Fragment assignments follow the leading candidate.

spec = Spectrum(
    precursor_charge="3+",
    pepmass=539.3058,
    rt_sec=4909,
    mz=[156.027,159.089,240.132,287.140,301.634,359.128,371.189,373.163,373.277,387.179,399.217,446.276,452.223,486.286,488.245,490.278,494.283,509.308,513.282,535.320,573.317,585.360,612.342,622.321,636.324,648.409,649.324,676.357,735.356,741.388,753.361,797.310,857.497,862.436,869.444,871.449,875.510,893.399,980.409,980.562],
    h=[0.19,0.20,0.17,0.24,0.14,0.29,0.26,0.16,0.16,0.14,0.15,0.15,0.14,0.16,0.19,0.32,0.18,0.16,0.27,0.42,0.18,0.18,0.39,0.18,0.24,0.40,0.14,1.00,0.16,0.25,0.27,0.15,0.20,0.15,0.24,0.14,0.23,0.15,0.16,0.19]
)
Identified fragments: 535.320 (y4), 648.409 (y5), 513.282 (b4), 612.342 (b5), 741.388 (b6), 869.444 (b7), 494.283 (y8-NH3(2+))
Candidate sequences:
#1 NREIVEQVIQLFK (prob. 99%)
Modified residues: none; Elemental formula: C73H122N20O21; Calculated monoisotopic mass: 1614.9093 Da; Error: -8.5 ppm; Intensity explained: 24%; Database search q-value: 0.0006

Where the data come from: Origin (species): Rattus norvegicus. Sample details: strain: Sprague-Dawley; material: liver tissue. Digested with trypsin. For these measurements the instrument was impact II.